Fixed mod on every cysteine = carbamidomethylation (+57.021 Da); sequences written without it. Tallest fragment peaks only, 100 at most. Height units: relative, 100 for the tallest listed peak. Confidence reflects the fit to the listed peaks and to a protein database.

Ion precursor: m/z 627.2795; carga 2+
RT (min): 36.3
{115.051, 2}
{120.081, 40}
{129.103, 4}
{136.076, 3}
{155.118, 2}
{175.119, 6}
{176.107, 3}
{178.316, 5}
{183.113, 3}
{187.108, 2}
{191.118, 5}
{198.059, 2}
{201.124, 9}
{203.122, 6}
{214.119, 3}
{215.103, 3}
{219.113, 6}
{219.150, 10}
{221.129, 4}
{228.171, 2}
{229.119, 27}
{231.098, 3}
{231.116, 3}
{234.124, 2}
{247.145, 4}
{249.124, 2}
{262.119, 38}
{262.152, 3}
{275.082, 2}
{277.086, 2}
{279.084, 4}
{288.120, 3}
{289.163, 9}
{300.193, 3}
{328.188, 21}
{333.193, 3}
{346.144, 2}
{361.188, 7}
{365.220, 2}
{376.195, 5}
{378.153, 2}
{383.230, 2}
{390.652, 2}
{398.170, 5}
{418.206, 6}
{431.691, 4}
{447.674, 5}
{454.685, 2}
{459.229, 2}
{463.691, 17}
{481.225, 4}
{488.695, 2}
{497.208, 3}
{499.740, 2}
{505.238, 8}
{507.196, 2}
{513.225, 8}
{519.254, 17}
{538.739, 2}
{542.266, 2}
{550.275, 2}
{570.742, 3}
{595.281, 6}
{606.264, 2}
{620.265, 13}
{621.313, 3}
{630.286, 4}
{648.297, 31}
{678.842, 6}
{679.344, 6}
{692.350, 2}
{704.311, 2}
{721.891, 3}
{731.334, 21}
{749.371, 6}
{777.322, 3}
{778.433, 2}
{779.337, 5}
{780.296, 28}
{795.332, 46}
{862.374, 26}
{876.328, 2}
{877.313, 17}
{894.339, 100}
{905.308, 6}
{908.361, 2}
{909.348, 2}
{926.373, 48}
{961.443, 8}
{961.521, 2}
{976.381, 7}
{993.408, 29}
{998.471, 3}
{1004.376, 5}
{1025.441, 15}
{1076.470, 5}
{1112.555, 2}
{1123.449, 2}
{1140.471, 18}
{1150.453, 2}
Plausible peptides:
1) LDVMM[Oxidation]ETENR (prob. 0.99)
Mods: oxidation on M5 | Bond coverage: 9 of 9 | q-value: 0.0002 | Protein match: Lysosomal alpha-glucosidase (GAA, P10253) | Observed mass: 1252.544 Da
Fragment assignments: {"926.373": "y7", "795.332": "y6", "648.297": "y5", "229.119": "b2", "862.374": "y7-CH4SO", "328.188": "b3", "731.334": "y6-CH4SO", "1140.471": "y9", "463.691": "y7^2", "519.254": "y4", "1025.441": "y8", "289.163": "y2", "201.124": "a2", "961.443": "y8-CH4SO", "513.225": "y8^2", "595.281": "prec-CH4SO^2", "175.119": "y1", "418.206": "y3", "1076.470": "y9-CH4SO", "398.170": "y6^2", "431.691": "y7-CH4SO^2", "630.286": "y5-H2O", "481.225": "y8-CH4SO^2", "300.193": "a3", "570.742": "y9^2", "777.322": "y6-H2O", "908.361": "y7-H2O", "507.196": "internal VMM[Oxidation]E", "454.685": "y7-H2O^2", "1123.449": "y9-NH3", "378.153": "internal VMM[Oxidation]", "606.264": "b5", "346.144": "internal DVM", "538.739": "y9-CH4SO^2", "459.229": "b4", "909.348": "y7-NH3", "542.266": "b5-CH4SO"}

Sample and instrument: Source species: Homo sapiens. Sample details: method: Orbitrap Fusion Lumos, trypsin digest, EThcD. The peptides come from proteins digested with trypsin. The fragmentation method was HCD.